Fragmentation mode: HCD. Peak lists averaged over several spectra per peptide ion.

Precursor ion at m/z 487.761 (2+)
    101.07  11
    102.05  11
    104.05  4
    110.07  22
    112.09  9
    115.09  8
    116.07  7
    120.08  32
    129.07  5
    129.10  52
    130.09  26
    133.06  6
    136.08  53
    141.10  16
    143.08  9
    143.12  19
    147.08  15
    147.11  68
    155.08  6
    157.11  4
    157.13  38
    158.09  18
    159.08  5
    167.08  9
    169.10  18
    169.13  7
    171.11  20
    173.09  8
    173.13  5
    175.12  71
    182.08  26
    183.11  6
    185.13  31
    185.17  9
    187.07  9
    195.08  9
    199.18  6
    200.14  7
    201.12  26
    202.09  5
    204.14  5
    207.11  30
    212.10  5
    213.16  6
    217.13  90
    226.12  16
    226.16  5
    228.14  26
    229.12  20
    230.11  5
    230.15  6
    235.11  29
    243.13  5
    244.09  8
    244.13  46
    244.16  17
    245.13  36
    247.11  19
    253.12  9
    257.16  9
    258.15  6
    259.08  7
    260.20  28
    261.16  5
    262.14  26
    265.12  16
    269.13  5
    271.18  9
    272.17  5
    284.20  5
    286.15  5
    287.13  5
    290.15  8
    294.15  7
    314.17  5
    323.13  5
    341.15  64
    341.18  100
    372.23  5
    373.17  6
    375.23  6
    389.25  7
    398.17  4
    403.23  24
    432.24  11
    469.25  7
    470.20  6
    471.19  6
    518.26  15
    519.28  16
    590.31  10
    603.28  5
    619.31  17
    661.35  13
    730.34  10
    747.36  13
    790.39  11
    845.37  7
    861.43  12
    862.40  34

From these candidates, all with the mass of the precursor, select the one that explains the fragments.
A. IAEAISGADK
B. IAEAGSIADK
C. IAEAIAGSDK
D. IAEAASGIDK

D, namely IAEAASGIDK.

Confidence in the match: 99%
Assignments: 102.05 is immonium E, 129.10 is y1-18, 130.09 is y1-17, 147.11 is y1, 157.13 is a2, 185.13 is b2, 244.13 is y2-18, 262.14 is y2, 314.17 is b3, 375.23 is y3, 432.24 is y4, 519.28 is y5, 590.31 is y6, 661.35 is y7, 790.39 is y8, 861.43 is y9